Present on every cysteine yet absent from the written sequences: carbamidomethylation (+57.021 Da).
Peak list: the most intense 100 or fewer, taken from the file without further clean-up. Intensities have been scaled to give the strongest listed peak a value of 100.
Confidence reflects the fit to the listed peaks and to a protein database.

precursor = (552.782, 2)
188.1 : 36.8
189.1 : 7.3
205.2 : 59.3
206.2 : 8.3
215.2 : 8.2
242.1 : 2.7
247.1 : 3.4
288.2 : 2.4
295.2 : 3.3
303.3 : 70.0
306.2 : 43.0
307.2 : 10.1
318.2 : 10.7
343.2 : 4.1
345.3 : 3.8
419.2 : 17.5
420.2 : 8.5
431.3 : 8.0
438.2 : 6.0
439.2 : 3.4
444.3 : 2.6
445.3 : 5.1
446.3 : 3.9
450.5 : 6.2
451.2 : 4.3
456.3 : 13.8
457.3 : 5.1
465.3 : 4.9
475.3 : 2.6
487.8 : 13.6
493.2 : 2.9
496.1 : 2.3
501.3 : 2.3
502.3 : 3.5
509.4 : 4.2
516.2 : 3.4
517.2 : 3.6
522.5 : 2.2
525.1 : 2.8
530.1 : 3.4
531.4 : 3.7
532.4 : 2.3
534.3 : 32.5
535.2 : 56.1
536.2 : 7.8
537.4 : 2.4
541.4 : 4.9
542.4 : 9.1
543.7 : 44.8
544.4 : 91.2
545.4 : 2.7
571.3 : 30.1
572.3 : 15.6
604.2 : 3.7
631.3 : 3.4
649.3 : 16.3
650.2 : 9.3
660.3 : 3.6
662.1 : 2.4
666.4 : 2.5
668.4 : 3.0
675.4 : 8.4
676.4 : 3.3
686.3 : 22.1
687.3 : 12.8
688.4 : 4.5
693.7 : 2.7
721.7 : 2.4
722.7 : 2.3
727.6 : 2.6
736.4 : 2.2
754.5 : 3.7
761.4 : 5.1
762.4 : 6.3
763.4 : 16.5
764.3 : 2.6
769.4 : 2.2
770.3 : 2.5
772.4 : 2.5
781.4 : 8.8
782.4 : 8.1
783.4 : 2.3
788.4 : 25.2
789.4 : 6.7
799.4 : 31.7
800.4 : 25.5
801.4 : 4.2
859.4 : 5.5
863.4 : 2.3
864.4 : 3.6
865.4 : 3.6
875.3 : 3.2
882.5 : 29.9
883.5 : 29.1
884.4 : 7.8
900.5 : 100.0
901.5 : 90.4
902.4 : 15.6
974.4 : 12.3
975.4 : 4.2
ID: IQTLDDLTW
ID confidence: confident, 99%
Lower-ranked matches: none close
Modified residues: none
Elemental formula: C50H77N11O17
Calculated monoisotopic mass: 1103.5499 Da
Share of listed intensity explained: 40%
Protein match: Neprilysin (MME, P08473)
Organism: Homo sapiens
Observed mass: 1103.549 Da
Peak identities: y1 205.2; b2 242.1; y2-H2O 288.2; y2 306.2; b3 343.2; y3 419.2; b4-H2O 438.2; b4 456.3; b4+i 457.3; y4 534.3; p-H2O^2 543.7; b5 571.3; y5-H2O 631.3; y5 649.3; b6-H2O 668.4; b6 686.3; b6+i 687.3; y6 762.4; b7-H2O 781.4; b7 799.4; y7 863.4; b8-H2O 882.5; b8 900.5; y8-NH3 974.4; y8-NH3+i 975.4

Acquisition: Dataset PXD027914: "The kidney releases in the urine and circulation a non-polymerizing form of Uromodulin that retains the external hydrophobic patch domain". The sample material stems from Homo sapiens. Conditions of this sample: method: Orbitrap Fusion Lumos, chymotrypsin digest, CID. Proteolysis was carried out with chymotrypsin. Fragmentation = CID. Fragment tolerance: 0.5 m/z.